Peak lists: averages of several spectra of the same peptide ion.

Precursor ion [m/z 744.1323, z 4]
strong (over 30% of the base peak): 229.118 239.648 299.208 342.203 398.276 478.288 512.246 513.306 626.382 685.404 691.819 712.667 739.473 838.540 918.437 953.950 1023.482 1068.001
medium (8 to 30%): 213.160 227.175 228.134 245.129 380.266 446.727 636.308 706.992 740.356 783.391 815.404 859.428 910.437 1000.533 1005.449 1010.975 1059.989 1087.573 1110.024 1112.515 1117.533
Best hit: LGKVDILVN(+0.98)NAGGGGPKPFDMPMADFRR - moderate, 70% or LGKVDILVNN(+0.98)AGGGGPKPFDMPMADFRR - very weak, 20%
Species: Escherichia coli
Identified fragments (top candidate): LV internal 213.160, IL internal 227.175, DI internal 229.118, y3++ 239.648, PF internal 245.129, b3 299.208, DIL internal 342.203, b4-H2O 380.266, b4 398.276, y7++ 446.727, y3 478.288, y8++ 512.246, b5 513.306, b6 626.382, y18+++ 636.308, y11++ 691.819, y20+++ 712.667, b7 739.473, y22+++ 783.391, b8 838.540, y24+++ 859.428, y17++ 918.437, y18++ 953.950, y19++ 1010.975, y8 1023.482, y20-NH3++ 1059.989

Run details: Sample species: Escherichia coli. The data were collected using HCD fragmentation.